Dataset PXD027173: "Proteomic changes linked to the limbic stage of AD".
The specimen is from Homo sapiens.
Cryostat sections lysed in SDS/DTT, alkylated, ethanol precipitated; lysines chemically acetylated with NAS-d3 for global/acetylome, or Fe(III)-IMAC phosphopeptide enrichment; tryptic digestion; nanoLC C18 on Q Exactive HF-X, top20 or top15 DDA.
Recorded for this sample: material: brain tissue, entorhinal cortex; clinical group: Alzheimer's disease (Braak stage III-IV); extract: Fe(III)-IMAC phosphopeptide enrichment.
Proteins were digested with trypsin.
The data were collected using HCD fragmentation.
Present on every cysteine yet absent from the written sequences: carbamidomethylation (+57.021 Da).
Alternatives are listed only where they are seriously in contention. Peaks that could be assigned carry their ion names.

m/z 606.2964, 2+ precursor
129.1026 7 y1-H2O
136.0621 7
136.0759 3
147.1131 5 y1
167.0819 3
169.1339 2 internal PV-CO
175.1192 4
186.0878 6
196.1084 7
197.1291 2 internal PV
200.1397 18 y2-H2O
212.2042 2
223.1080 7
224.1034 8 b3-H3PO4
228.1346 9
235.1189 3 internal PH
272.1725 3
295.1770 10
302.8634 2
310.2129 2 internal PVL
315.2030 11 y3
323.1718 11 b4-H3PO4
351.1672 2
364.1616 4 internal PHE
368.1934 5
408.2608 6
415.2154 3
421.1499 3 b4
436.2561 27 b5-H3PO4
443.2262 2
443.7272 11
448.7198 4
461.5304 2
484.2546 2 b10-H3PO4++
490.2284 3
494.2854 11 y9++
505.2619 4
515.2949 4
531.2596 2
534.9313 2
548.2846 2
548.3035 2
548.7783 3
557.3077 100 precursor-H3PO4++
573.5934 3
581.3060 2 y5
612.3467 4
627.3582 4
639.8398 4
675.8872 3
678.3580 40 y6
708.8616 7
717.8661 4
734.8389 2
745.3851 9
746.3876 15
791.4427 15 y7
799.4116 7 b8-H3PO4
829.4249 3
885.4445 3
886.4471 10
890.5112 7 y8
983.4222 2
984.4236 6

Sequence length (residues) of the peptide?
Number of residues: 11.

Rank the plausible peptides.
GS[Phospho]PVLPHEPAK [99%]

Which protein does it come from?
TRAF2 and NCK-interacting protein kinase (TNIK, Q9UKE5), residues 768 to 778.

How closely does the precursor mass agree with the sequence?
The calculated m/z equals 606.2946; accordingly, the error equals +2.9 ppm.